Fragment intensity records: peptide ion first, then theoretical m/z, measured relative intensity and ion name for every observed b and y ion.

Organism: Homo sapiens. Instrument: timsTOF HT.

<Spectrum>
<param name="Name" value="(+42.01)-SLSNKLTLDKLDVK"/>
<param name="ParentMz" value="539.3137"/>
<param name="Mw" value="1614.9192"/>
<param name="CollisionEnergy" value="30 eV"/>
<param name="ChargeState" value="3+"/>
<Mz>243.134 687.404 717.414 343.198 586.866 685.880 361.208 786.436 1044.630 1014.547 685.388 931.546 830.498 602.387</Mz>
<y>10000 7451 7256 7188 5815 5815 5752 5620 4902 3792 3594 3398 3203 3137</y>
<ann>"b2" "y12++" "y6" "b6++" "y10++" "b12++" "y3" "b7" "y9" "b9" "b6" "y8" "y7" "y5"</ann>
</Spectrum>

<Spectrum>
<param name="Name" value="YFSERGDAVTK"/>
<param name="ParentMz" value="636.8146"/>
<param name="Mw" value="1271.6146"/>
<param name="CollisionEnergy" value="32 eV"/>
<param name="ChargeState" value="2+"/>
<Mz>418.266 855.363 1025.469 926.400 1126.516 962.490</Mz>
<y>10000 8262 8086 7305 6172 3826</y>
<ann>"y4" "b7" "b9" "b8" "b10" "y9"</ann>
</Spectrum>

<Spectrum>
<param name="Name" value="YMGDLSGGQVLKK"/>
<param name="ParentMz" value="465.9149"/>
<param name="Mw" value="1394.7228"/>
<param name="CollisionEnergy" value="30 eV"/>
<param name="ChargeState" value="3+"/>
<Mz>275.208 672.440 729.462 816.494 929.578 467.159 1101.626 352.133</Mz>
<y>10000 6519 6372 5405 3853 3110 3110 2815</y>
<ann>"y2" "y6" "y7" "y8" "y9" "b4" "y11" "b3"</ann>
</Spectrum>

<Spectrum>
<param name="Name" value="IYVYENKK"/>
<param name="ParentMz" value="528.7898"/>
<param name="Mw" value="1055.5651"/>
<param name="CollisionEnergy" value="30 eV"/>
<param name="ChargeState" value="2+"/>
<Mz>780.425 277.155 389.251 518.293 943.488 681.357</Mz>
<y>10000 8813 8667 8149 5259 3037</y>
<ann>"y6" "b2" "y3" "y4" "y7" "y5"</ann>
</Spectrum>

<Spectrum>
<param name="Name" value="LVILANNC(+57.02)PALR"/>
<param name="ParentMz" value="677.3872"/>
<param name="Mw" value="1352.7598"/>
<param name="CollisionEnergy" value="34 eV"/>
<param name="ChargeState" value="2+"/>
<Mz>844.409 915.447 1028.531 730.366 326.244 456.293 213.160 439.328 1141.615 288.203 616.324 624.408 359.240 898.482 738.451 1179.655 510.365 1066.571 1240.683</Mz>
<y>10000 9038 7441 6279 5166 4861 4355 4253 3748 3494 3191 2683 1975 1697 1646 1417 1316 1316 1114</y>
<ann>"y7" "y8" "y9" "y6" "b3" "y4" "b2" "b4" "y10" "y2" "y5" "b6" "y3" "b8" "b7" "b11" "b5" "b10" "y11"</ann>
</Spectrum>